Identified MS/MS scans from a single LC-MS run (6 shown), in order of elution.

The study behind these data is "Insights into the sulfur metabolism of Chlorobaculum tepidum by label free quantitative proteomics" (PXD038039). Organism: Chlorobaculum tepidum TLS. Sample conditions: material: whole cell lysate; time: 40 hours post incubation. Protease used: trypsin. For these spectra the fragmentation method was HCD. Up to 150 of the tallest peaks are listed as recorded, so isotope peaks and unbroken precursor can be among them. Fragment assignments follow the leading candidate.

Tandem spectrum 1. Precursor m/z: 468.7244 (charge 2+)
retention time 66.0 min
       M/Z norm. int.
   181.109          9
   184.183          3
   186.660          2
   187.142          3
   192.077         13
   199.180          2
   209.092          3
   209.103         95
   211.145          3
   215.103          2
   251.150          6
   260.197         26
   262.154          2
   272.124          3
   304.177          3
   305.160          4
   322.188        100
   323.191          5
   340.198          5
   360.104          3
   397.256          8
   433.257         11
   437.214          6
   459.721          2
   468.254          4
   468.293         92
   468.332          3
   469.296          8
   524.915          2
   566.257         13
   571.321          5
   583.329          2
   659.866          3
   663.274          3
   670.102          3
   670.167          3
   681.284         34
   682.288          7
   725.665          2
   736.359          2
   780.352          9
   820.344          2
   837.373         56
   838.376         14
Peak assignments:
322.188 → y2 +FR
437.214 → y3 +D
566.257 → y4 +E
681.284 → y5 +D
780.352 → y6 +V
837.373 → y7 +G
304.177 → y2-18
305.160 → y2-17
663.274 → y5-18
820.344 → y7-17
459.721 → parent-18(2+)
215.103 → internal VD
272.124 → internal GVD
360.104 → internal DED
323.191 → y2 13C
682.288 → y5 13C
838.376 → y7 13C
Interpretation: VGVDEDFR [99%]

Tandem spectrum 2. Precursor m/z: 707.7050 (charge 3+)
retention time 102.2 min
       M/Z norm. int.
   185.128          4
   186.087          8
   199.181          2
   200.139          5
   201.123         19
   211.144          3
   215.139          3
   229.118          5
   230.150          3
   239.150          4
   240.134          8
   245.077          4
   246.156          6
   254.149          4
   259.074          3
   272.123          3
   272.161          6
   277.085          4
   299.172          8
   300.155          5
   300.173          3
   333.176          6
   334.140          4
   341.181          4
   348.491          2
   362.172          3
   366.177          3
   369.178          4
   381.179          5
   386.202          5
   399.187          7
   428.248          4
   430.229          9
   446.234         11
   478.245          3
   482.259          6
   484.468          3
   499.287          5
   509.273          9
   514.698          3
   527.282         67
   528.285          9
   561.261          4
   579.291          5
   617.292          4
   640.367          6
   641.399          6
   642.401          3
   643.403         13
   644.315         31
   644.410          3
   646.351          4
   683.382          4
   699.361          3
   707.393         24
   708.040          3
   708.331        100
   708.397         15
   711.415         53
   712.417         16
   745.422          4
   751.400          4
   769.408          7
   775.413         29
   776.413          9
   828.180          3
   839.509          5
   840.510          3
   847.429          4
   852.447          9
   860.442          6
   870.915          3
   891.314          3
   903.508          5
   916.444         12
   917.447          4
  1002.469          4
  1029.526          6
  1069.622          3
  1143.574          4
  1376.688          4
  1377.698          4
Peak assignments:
478.245 → y4
579.291 → y5 +T
775.413 → y7 +PV
903.508 → y8 +K
1376.688 → y12
847.429 → y15(2+) +AFV
200.139 → b2 +KA
428.248 → b4 +LD
499.287 → b5 +A
646.351 → b6 +F
745.422 → b7 +V
860.442 → b8 +D
711.415 → y7-64
839.509 → y8-64
482.259 → b5-17
712.417 → y7-64 13C
776.413 → y7 13C
840.510 → y8-64 13C
1377.698 → y12 13C
Interpretation: KALDAFVDETQKPVTGM[+15.9949]VR [99%]
Probably mixed in: SLANIM[+15.9949]ELPPGEK (2+), giving b2 201.123, b3 272.161, y3 333.176, b4 386.202, y4 430.229, y5 527.282, y6 640.367, y7 769.408, y8 916.444, y9 1029.526, y10 1143.574

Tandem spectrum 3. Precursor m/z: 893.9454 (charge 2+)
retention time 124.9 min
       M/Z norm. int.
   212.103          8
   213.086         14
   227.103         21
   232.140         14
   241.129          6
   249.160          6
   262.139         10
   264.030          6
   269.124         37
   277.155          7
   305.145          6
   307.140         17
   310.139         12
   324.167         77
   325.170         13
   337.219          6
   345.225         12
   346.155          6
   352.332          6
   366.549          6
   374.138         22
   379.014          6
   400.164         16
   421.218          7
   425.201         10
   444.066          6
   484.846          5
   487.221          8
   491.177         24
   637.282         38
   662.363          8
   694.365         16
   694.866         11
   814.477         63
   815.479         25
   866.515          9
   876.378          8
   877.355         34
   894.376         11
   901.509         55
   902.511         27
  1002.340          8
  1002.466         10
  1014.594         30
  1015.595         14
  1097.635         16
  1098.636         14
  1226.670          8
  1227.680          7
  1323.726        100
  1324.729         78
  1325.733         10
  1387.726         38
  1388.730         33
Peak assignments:
232.140 → y2 +GR
345.225 → y3 +I
814.477 → y8
901.509 → y9 +S
1014.594 → y10 +L
1387.726 → y13 +PEM[+15.9949]
694.365 → y13(2+)
212.103 → b3 +GGP
269.124 → b4 +G
400.164 → b5 +M
1097.635 → y11-64
1226.670 → y12-64
1323.726 → y13-64
662.363 → y13-64(2+)
241.129 → a4
374.138 → internal PEM[+15.9949]
487.221 → internal PEM[+15.9949]L
694.866 → y13(2+) 13C
815.479 → y8 13C
902.511 → y9 13C
1015.595 → y10 13C
1098.636 → y11-64 13C
1227.680 → y12-64 13C
1324.729 → y13-64 13C
1325.733 → y13-64 13C2
1388.730 → y13 13C
Interpretation: GGPGMPEM[+15.9949]LSPTSAIIGR [90%]

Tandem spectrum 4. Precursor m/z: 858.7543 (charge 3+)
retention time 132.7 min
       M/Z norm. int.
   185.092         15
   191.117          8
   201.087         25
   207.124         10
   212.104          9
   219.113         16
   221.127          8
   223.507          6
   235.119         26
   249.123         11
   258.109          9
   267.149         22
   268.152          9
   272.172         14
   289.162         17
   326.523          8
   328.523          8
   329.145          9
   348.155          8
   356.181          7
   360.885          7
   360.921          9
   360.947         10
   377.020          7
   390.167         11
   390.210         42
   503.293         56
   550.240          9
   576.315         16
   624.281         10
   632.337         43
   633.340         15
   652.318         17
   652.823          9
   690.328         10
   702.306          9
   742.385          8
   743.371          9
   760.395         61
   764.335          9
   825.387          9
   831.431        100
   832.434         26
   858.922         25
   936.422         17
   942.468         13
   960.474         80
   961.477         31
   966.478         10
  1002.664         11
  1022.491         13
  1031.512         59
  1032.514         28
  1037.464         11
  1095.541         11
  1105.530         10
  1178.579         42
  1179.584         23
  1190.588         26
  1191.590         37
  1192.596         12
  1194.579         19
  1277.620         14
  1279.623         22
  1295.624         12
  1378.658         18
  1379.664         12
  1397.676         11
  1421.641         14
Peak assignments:
289.162 → y2 +NR
390.210 → y3 +T
503.293 → y4 +I
632.337 → y5 +E
760.395 → y6 +Q
831.431 → y7 +A
960.474 → y8 +E
1031.512 → y9 +A
1178.579 → y10 +F
1279.623 → y11 +T
576.315 → b5
1022.491 → b9
1194.579 → b11 +TA
1295.624 → b12 +T
742.385 → y6-18
743.371 → y6-17
942.468 → y8-18
1105.530 → b10-18
1277.620 → b12-18
1378.658 → b13-18
191.117 → internal FA-28
201.087 → internal AE
207.124 → internal PH-28
219.113 → internal FA
221.127 → internal TF-28
235.119 → internal PH
249.123 → internal TF
258.109 → internal QE
329.145 → internal EAQ
348.155 → internal FAE
390.167 → internal PEY
624.281 → internal PHPEY
633.340 → y5 13C
832.434 → y7 13C
961.477 → y8 13C
1032.514 → y9 13C
1179.584 → y10 13C
1379.664 → b13-18 13C
Interpretation: LDIPHPEYGTATTFAEAQEITNR [99%]

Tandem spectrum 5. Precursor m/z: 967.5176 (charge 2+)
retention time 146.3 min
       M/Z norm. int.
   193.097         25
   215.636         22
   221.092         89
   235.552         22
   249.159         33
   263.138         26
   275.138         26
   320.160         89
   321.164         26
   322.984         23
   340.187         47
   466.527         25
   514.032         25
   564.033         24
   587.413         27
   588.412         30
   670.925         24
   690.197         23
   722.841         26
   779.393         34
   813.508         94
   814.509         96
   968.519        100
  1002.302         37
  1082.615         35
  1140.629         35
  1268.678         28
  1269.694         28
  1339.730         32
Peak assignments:
587.413 → y5
813.508 → y7 +PE
1082.615 → y10 +PGD
221.092 → b2 +GY
320.160 → b3 +V
193.097 → a2
340.187 → internal PEL
321.164 → b3 13C
814.509 → y7 13C
Interpretation: GYVYIAGAGPGDPELLTLK [90%]

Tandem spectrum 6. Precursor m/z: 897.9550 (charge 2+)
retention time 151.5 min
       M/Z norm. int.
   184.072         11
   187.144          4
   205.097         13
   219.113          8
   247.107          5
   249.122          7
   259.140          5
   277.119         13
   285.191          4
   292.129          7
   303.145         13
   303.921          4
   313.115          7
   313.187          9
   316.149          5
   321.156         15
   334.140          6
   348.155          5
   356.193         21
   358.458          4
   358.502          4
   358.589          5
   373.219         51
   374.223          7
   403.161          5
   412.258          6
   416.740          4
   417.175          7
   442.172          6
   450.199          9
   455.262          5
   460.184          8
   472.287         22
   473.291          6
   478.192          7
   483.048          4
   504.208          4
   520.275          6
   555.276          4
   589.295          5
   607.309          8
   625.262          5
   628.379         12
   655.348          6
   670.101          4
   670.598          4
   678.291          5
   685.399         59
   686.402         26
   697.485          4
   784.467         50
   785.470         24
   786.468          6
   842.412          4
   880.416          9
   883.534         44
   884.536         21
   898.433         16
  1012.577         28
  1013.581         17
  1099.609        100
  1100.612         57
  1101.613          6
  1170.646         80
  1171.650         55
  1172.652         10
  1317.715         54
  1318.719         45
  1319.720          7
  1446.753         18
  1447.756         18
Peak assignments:
373.219 → y3 +PTR
472.287 → y4 +V
628.379 → y6 +GV
685.399 → y7 +G
784.467 → y8 +V
883.534 → y9 +V
1012.577 → y10 +E
1099.609 → y11 +S
1170.646 → y12 +A
1317.715 → y13 +F
1446.753 → y14 +E
478.192 → b5
625.262 → b6 +F
259.140 → y2-17
356.193 → y3-17
455.262 → y4-17
184.072 → b3-18
460.184 → b5-18
678.291 → b7-18
450.199 → a5
205.097 → internal GF
219.113 → internal FA
249.122 → internal FE-28
277.119 → internal FE
292.129 → internal SGF
313.187 → internal VVGG
316.149 → internal SEV
334.140 → internal GFE
348.155 → internal EFA
374.223 → y3 13C
473.291 → y4 13C
686.402 → y7 13C
785.470 → y8 13C
786.468 → y8 13C2
884.536 → y9 13C
1013.581 → y10 13C
1100.612 → y11 13C
1101.613 → y11 13C2
1171.650 → y12 13C
1172.652 → y12 13C2
1318.719 → y13 13C
1319.720 → y13 13C2
1447.756 → y14 13C
Interpretation: GSGFEFASEVVGGVVPTR [99%]